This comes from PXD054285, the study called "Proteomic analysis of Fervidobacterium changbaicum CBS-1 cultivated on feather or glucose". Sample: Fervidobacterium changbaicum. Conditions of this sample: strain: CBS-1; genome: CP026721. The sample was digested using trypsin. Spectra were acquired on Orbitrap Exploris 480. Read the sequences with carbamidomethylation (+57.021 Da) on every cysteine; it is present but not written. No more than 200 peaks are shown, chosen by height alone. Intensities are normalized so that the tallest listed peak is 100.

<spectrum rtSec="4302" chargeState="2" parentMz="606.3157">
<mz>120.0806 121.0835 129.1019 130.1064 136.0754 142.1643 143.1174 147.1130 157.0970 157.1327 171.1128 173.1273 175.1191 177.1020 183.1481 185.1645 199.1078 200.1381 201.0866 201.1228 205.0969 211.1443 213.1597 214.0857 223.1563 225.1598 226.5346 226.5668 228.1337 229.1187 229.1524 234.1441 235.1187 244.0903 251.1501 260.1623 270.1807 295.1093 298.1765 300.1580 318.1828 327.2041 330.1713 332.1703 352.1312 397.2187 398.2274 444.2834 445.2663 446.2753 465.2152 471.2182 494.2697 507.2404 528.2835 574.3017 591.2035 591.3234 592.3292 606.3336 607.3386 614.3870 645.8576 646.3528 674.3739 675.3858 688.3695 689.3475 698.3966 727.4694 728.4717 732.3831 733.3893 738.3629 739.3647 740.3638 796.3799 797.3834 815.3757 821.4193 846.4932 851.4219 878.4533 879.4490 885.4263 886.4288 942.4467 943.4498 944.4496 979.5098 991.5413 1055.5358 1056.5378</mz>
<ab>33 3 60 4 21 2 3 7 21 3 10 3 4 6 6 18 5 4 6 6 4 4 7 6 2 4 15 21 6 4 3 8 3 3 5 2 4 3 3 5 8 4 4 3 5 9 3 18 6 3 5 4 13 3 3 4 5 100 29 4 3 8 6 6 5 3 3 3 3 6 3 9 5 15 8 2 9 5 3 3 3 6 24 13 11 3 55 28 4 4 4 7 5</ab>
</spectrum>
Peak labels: y5 (591.3234), a2 (129.1019), y8 (942.4467), imm F (120.0806), y5 isotope (592.3292), y8 isotope (943.4498), y8-64 (878.4533), b2 (157.0970), int VI-28 (185.1645), y6 (738.3629), y4 (494.2697), y8-64 isotope (879.4490), y7 (885.4263), int IG (171.1128), y3 (397.2187), y6 isotope (739.3647), int IGF (318.1828), y9 (1055.5358), int VI (213.1597), int GF-28 (177.1020), y9 isotope (1056.5378), int IGFM[+15.9949] (465.2152), int GFM[+15.9949] (352.1312), int HL (251.1501), b3 (270.1807), b4 (327.2041), y8 2nd isotope (944.4496), y5-17 (574.3017), int GF (205.0969), a2 isotope (130.1064), int PPH (332.1703), int FM[+15.9949] (295.1093), int IG-28 (143.1174), imm F isotope (121.0835), y7 isotope (886.4288), int PH (235.1187), y6 2nd isotope (740.3638), y2 (260.1623), int HL-28 (223.1563)
Peptide call: GVIGFM[+15.9949]PPHLQ (confidence 99%)
Elemental formula: C56H86N14O14S | Precursor error: -0.0 ppm | Intensity explained: 64% | Backbone bonds with an ion: 8 of 10 | Source protein: M42 family peptidase (CBS1_04255, A0ABX5QRF8) | Position in protein: 115-125 | Protein's organism: Fervidobacterium changbaicum | Measured neutral mass: 1210.617 Da